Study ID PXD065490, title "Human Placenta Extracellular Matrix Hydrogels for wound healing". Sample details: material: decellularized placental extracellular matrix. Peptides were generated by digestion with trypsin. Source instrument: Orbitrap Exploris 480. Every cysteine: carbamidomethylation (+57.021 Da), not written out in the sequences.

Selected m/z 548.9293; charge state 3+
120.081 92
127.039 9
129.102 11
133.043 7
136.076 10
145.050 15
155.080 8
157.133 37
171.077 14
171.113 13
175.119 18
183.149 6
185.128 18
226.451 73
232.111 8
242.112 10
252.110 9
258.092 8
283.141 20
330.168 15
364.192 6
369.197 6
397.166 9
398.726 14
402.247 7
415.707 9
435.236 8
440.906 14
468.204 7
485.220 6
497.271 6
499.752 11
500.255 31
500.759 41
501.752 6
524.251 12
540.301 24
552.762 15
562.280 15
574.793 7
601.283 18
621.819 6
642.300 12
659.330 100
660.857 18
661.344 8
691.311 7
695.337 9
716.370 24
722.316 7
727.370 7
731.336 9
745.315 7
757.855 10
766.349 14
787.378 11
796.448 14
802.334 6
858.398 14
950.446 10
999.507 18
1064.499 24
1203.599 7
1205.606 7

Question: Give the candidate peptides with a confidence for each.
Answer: LACVHNYQPCVQR (confidence 99%)

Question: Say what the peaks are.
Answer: 175.119 (y_1), 402.247 (y_3), 562.280 (y_4), 659.330 (y_5), 330.168 (y_5²⁺), 787.378 (y_6), 950.446 (y_7), 1064.499 (y_8), 601.283 (y_9²⁺), 766.349 (y_12²⁺), 185.128 (b_2), 695.337 (b_6), 858.398 (b_7), 642.300 (y_5-NH3), 722.316 (y_11-NH3²⁺), 485.220 (b_8-NH3²⁺), 157.133 (a_2), 397.166 (internal-CVH), 468.204 (internal-ACVH), 133.043 (Imm-C(cam)), 136.076 (Imm-Y)

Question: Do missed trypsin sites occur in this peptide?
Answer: No site was missed.